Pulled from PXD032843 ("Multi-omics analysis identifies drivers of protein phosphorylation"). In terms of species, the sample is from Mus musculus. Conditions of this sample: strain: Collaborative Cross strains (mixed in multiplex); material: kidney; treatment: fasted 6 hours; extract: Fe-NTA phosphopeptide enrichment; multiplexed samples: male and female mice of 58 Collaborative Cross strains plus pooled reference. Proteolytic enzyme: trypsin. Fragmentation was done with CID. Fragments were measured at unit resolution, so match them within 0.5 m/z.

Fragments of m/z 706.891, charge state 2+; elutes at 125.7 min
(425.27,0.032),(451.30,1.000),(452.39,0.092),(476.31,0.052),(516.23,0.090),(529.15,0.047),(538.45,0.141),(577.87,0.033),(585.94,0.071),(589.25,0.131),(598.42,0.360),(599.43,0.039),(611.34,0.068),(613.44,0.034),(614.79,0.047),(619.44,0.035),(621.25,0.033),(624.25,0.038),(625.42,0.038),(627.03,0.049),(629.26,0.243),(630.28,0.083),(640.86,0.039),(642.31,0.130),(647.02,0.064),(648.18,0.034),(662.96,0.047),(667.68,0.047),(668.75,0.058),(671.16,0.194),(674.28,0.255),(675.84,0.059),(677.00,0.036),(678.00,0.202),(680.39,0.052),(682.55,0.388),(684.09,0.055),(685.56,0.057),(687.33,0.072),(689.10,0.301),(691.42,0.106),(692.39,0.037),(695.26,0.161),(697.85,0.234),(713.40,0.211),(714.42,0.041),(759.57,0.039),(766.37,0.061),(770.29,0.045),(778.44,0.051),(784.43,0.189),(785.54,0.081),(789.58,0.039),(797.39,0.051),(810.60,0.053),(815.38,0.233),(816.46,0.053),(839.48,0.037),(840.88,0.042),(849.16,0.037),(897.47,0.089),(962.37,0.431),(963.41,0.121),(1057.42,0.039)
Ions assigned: 451.30 = y1, 452.39 = y1 M+1, 516.23 = b4, 598.42 = y2, 599.43 = y2 M+1, 611.34 = b5-H2O, 629.26 = b5, 630.28 = b5 M+1, 642.31 = y8++, 697.85 = prec-H2O++, 713.40 = y3, 714.42 = y3 M+1, 766.37 = y4-H2O, 784.43 = y4, 785.54 = y4 M+1, 797.39 = b7-H2O, 815.38 = b7, 816.46 = b7 M+1, 897.47 = y5, 962.37 = b8, 963.41 = b8 M+1
Rank 1: [Acetyl]-SLLC[Carbamidomethyl]LADFK[TMTpro]
Posterior probability: 99%
Mods: acetylation on the N-terminus, carbamidomethylation on C4 and a TMTpro tag on K9
Chemical formula: C58[13C]7H106N12[15N]2O18S
Intensity explained: 53%
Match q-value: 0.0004
Organism: Mus musculus
Precursor neutral mass: 1411.767 Da
Order not fixed by the main ion series: L2-C4